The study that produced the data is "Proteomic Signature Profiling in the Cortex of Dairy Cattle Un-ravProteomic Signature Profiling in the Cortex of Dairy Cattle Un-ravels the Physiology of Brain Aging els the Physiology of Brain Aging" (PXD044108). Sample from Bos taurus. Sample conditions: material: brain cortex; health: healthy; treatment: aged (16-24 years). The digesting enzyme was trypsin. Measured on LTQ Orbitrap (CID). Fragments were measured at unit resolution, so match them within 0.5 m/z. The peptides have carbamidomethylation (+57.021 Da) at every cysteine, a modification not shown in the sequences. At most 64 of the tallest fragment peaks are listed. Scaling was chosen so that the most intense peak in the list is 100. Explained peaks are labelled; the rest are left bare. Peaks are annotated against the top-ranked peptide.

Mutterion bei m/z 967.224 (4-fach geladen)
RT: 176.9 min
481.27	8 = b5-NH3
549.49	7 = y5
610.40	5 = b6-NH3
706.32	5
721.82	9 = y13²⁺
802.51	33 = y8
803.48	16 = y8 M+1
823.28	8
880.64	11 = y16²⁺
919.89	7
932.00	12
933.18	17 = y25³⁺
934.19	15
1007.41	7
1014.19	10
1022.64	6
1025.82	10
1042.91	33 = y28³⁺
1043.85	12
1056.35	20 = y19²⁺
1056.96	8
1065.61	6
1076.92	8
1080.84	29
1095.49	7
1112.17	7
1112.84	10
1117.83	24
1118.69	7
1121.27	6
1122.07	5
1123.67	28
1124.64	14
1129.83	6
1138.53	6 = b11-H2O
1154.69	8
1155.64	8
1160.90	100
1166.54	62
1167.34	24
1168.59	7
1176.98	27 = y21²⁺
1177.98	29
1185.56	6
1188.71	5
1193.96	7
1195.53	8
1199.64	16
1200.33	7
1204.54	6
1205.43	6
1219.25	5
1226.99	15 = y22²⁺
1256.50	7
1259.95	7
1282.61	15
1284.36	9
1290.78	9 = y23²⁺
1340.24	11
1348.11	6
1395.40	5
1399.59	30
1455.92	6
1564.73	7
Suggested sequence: VGNVQELSELSEQVLETLHDAMHETLCPGVTDVSK as its M+1 isotope
Match probability: 0.55
Precursor neutral mass: 3864.867 Da (M+1 peak)